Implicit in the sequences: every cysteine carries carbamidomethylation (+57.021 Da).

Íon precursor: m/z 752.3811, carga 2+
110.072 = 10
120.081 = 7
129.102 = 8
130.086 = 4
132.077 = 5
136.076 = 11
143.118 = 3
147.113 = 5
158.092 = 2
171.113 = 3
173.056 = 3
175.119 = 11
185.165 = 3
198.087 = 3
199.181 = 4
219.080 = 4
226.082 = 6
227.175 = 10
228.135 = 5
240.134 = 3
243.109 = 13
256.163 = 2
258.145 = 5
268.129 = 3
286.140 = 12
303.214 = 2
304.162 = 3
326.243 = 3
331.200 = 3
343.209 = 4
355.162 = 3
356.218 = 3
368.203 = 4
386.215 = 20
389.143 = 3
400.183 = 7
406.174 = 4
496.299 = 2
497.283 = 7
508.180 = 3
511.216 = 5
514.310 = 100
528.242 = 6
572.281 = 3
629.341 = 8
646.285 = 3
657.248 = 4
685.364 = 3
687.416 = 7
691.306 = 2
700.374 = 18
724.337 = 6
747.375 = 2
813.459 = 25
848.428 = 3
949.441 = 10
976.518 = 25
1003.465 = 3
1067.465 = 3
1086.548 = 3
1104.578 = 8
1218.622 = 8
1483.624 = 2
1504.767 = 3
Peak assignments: {"y1": 147.113, "y2": 303.214, "y4": 514.310, "y5": 629.341, "y6": 700.374, "y7": 813.459, "y8": 976.518, "y9": 1104.578, "y10": 1218.622, "b2": 173.056, "b3": 286.140, "b4": 400.183, "b5": 528.242, "b6": 691.306, "y1-H2O": 129.102, "y1-NH3": 130.086, "y4-H2O": 496.299, "y4-NH3": 497.283, "b3-H2O": 268.129, "b5-NH3": 511.216, "a3": 258.145, "internal GL-CO": 143.118, "internal GL": 171.113, "internal LN": 228.135, "internal NQ": 243.109, "internal PNR": 368.203, "internal NQY": 406.174, "Y immonium": 136.076}
Rank 1: DGLNQYLADPNRK (99%)
Modified residues: none
Precursor mass error: -0.1 ppm
Explained intensity: 64%
Bonds covered: 10 of 12
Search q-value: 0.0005
Precursor neutral mass: 1502.748 Da

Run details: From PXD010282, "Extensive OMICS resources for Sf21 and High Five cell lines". Species listed for the study: Spodoptera frugiperda and Trichoplusia ni. Recorded for this sample: strain: Sf21; material: cells; extract: tryptic peptides, high pH reversed-phase prefractionated; method: MaxQuant Andromeda peak list, HCD FTMS. The peptides result from digestion with trypsin. Fragment peaks have been charge-reduced to 1+ wherever their charge could be determined.